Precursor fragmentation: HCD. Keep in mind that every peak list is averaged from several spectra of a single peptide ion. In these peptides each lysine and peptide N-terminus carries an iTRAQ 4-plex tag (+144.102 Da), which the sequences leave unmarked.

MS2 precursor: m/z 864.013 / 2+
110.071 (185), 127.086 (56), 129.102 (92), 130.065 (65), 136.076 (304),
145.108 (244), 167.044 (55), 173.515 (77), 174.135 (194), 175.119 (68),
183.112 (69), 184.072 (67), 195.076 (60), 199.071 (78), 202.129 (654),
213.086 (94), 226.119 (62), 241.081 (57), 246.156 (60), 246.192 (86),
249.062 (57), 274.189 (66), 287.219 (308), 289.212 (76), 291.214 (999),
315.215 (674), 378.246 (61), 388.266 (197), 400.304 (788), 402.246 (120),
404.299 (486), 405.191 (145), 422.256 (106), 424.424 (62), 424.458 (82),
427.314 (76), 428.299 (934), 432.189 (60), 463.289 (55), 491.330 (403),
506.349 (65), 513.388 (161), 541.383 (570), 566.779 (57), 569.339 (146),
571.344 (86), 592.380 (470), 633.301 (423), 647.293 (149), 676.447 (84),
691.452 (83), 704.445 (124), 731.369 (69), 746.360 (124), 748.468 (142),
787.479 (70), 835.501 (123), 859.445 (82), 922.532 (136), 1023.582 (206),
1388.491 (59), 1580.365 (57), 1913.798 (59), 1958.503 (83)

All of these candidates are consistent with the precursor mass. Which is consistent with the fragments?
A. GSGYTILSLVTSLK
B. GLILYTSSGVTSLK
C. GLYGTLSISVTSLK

Option B.

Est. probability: 99%
Annotated peaks: 291.214 -> y1, 404.299 -> y2, 491.330 -> y3, 592.380 -> y4, 691.452 -> y5, 748.468 -> y6, 835.501 -> y7, 922.532 -> y8, 1023.582 -> y9, 202.129 -> b1, 315.215 -> b2, 428.299 -> b3, 541.383 -> b4, 704.445 -> b5, 274.189 -> y1-NH3, 787.479 -> b6-H2O, 174.135 -> a1, 287.219 -> a2, 400.304 -> a3, 513.388 -> a4, 676.447 -> a5, 136.076 -> Imm-Y, 145.108 -> whole tag